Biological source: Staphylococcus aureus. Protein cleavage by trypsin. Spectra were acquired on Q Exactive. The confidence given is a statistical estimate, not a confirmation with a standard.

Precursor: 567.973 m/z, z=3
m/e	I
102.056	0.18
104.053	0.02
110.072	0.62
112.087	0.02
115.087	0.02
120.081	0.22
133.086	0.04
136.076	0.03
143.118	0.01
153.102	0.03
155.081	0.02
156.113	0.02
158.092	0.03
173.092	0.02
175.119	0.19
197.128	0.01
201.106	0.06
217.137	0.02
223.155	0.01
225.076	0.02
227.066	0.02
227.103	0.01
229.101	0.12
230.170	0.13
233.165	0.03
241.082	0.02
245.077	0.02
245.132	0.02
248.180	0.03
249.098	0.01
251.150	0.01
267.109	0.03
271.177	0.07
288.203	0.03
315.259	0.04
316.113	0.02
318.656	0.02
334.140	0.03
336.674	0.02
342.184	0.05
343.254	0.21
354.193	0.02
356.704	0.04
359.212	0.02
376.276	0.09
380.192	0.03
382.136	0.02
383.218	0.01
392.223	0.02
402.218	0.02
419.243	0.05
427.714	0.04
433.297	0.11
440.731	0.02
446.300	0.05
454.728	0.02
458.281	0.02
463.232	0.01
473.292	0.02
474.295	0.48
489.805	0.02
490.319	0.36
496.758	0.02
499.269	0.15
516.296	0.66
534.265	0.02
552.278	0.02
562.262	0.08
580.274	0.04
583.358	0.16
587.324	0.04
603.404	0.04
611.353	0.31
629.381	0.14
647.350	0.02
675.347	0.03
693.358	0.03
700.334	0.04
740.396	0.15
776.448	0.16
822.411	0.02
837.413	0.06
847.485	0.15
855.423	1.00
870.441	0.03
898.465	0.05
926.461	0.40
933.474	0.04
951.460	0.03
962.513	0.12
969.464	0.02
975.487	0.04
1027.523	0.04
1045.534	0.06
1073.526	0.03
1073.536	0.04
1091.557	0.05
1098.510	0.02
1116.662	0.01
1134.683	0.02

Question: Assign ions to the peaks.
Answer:
y1	175.119
y2	288.203
y3	419.243
y4	516.296
y5	629.381
y6	776.448
y7	847.485
y8	962.513
y9	1091.557
b1	343.254
b2	474.295
b3	611.353
b4	740.396
b5	855.423
b6	926.461
b7	1073.526
y1-NH3	158.092
y2-NH3	271.177
y3-NH3	402.218
y4-NH3	499.269
y9-H2O	1073.536
b5-H2O	837.413
b6-H2O²⁺	454.728
a1	315.259
a2	446.300
a3	583.358
a6	898.465
a7	1045.534
int(PM-CO)	201.106
int(MI-CO)	217.137
int(ED-H2O)	227.066
int(PM)	229.101
int(ED)	245.077
int(MI)	245.132
int(HE-H2O)	249.098
int(HE)	267.109
int(EDA)	316.113
int(DAF)	334.140
int(IPM)	342.184
int(HED)	382.136
immonium E	102.056
immonium M	104.053
immonium H	110.072
immonium R-NH3	112.087
immonium F	120.081
tag ion	230.170

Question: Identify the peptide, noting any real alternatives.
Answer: (tmt)-LMHEDAFIPMIR (near certain)

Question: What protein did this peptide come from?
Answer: CPBP family intramembrane metalloprotease (TMSFP482_23280, A0A5S9I5F5), residues 84 to 95 (not unique: other genes encoding it, 6).